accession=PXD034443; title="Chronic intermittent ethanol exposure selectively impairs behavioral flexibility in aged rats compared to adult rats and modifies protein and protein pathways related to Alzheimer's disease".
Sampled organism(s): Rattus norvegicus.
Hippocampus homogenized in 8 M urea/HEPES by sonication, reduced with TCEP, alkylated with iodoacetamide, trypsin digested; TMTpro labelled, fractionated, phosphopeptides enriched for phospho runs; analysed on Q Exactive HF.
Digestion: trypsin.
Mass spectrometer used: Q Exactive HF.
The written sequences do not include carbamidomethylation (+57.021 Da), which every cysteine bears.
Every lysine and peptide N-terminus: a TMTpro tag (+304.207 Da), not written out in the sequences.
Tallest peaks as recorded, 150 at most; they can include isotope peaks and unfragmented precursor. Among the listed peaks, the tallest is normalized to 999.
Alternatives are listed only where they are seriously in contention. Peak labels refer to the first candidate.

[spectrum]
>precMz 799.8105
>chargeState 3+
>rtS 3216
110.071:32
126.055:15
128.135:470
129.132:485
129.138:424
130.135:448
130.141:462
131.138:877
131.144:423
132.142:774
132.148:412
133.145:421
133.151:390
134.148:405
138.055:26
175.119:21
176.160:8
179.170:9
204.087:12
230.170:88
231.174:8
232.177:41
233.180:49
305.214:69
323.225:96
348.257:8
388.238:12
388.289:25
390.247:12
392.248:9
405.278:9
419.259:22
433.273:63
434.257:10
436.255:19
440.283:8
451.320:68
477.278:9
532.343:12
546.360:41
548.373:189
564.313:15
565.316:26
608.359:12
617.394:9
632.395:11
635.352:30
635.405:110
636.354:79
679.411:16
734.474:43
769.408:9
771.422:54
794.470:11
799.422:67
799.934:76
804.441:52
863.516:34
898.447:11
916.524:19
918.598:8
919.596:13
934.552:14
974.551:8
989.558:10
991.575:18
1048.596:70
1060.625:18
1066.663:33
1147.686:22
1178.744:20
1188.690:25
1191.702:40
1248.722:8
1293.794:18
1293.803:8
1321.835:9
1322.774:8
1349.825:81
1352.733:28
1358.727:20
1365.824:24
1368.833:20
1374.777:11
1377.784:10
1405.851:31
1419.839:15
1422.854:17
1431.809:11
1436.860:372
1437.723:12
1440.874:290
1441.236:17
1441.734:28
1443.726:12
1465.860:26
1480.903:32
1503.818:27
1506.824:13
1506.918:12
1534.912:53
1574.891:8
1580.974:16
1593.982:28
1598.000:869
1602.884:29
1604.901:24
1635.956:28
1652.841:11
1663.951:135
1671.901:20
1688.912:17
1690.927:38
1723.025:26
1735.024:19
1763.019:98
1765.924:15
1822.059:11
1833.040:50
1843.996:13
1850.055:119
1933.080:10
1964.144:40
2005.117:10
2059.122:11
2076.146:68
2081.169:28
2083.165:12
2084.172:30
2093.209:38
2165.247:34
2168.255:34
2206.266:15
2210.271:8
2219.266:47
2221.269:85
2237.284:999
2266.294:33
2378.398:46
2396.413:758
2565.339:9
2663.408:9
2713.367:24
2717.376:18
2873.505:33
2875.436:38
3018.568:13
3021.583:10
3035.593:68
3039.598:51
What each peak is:
128.135 reporter ion
129.132 reporter ion
129.138 reporter ion
130.135 reporter ion
130.141 reporter ion
131.138 reporter ion
131.144 reporter ion
132.142 reporter ion
132.148 reporter ion
133.145 reporter ion
133.151 reporter ion
134.148 reporter ion
305.214 tag ion
405.278 a1+
433.273 b1+
451.320 y1+
546.360 b2+
548.373 y2+
617.394 y3-H2O+
635.405 y3+
734.474 y4+
804.441 b4+
863.516 y5+
916.524 b11-H2O++
974.551 y6-NH3+
991.575 y6+
1048.596 y7+
1321.835 a6+
1349.825 b6+
1480.903 y8+
1506.918 a8+
1534.912 b8+
1593.982 y9+
1635.956 a9+
1663.951 b9+
1723.025 y10+
1735.024 a10+
1763.019 b10+
1822.059 a11+
1833.040 b11-NH3+
1850.055 b11+
Best match: QIEELKGQEVSPK (near certain)
Mods: only the fixed ones | Formula: C88[13C]21H184N20[15N]6O32 | Error: +0.0 ppm | Intensity explained: 56% | Cleavages seen: 12 of 12 | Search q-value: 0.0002 | Protein's organism: Rattus norvegicus | Order taken from the database: none